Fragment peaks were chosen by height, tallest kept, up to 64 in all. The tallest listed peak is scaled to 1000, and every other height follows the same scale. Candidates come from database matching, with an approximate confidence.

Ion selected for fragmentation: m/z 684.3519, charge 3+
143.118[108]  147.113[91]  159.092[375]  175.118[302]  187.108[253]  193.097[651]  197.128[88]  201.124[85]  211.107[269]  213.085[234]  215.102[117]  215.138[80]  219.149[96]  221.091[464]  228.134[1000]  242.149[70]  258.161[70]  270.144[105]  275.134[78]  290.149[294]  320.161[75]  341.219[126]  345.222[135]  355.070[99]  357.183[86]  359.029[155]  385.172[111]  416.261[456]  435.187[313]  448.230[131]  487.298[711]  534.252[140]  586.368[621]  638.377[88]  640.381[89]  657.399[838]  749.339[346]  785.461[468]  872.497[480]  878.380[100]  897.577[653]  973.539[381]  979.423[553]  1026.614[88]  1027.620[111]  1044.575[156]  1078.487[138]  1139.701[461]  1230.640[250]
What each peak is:
- 175.118: y1
- 345.222: y3
- 416.261: y4
- 487.298: y5
- 586.368: y6
- 657.399: y7
- 785.461: y8
- 872.497: y9
- 973.539: y10
- 1044.575: y11
- 1230.640: y13
- 221.091: b2
- 320.161: b3
- 435.187: b4
- 534.252: b5
- 640.381: y7-NH3
- 193.097: a2
- 187.108: internal VS
- 201.124: internal TV
- 215.102: internal VD
- 242.149: internal AVA
Ranking:
1) GYVDVSTVDAATSQAVAAAVR 0.99
PTMs: none
Chemical formula: C87H143N25O32
Measured neutral mass: 2050.034 Da

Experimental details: Sampled organism(s): Chlamydomonas reinhardtii. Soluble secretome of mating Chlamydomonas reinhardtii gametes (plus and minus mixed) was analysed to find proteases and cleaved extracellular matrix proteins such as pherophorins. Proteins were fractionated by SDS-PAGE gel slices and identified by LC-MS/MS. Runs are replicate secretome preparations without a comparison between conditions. Proteolytic enzyme: trypsin. Recorded on Orbitrap Fusion.